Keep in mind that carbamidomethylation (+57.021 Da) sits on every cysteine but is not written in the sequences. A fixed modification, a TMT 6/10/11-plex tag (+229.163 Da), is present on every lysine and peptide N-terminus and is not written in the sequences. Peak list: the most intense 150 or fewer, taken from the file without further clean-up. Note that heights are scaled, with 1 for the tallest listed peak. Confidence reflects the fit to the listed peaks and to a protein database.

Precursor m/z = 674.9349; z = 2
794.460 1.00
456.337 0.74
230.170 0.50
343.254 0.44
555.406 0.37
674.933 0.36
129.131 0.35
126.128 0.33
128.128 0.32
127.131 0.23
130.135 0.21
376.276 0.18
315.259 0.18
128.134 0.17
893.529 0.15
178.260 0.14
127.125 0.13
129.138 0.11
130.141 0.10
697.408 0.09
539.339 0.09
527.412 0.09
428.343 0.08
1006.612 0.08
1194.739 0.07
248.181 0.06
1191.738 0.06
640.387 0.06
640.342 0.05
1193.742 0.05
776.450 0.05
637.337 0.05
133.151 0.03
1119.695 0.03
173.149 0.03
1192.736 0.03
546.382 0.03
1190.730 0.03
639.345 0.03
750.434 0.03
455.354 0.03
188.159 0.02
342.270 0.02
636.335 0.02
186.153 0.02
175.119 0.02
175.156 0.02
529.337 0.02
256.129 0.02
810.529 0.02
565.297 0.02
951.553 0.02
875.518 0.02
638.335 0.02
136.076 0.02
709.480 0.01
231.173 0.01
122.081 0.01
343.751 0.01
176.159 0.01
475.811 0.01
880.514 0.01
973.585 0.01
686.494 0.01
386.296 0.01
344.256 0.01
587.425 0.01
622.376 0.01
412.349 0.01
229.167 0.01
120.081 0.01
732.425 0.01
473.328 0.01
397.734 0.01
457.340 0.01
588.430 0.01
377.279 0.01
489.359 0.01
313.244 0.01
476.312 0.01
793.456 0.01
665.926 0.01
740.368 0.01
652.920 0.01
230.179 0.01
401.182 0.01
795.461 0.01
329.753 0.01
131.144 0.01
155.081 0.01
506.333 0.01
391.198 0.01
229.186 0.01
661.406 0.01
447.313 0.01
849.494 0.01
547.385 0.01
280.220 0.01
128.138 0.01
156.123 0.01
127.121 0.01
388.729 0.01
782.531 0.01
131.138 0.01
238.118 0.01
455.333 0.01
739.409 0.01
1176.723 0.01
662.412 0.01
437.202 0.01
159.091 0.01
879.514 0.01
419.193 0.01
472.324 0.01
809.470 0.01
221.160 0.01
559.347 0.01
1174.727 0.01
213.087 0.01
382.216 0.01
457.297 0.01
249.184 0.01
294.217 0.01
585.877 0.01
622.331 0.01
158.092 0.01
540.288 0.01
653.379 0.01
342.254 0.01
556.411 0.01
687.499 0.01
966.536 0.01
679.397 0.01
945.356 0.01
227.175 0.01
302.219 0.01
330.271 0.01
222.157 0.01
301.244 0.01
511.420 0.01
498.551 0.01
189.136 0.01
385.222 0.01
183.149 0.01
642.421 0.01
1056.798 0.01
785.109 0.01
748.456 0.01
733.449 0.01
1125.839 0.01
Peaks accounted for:
794.460  y5
456.337  b2
230.170  intact tag
343.254  b1
555.406  b3
674.933  p++
129.131  tag reporter
126.128  tag reporter
128.128  tag reporter
127.131  tag reporter
130.135  tag reporter
376.276  y1
315.259  a1
128.134  tag reporter
893.529  y6
127.125  tag reporter
129.138  tag reporter
130.141  tag reporter
697.408  y4
539.339  y2
527.412  a3
428.343  a2
1006.612  y7
640.387  y3
776.450  y5-H2O
256.129  int. PGT
810.529  b6
875.518  y6-H2O
136.076  immonium Y
709.480  b5
231.173  intact tag isotope
973.585  b7
344.256  b1 isotope
622.376  y3-H2O
397.734  y5++
457.340  b2 isotope
377.279  y1 isotope
665.926  p-H2O++
795.461  y5 isotope
131.144  tag reporter
155.081  int. PG
128.138  tag reporter
127.121  tag reporter
388.729  y5-H2O++
782.531  a6
131.138  tag reporter
238.118  int. PGT-H2O
419.193  int. PGTY
556.411  b3 isotope
679.397  y4-H2O
Top hit: LLVPGTYK (high)
Mods: only the fixed ones | Intensity explained: 82% | Backbone bonds with an ion: 7 of 7 | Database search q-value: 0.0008 | Observed mass: 1347.855 Da | Residues the ladder does not order: none

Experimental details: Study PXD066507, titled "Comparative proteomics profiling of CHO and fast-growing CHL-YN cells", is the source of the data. Sample origin: Cricetulus griseus. Recorded for this sample: tmt channels: CHO-K1-IgG cells, CHL-YN-IgG cells, lung tissue (triplicates); fraction: 23. Peptides were generated by digestion with trypsin. Mass spectrometer: Orbitrap Fusion Lumos. Fragmentation method: HCD.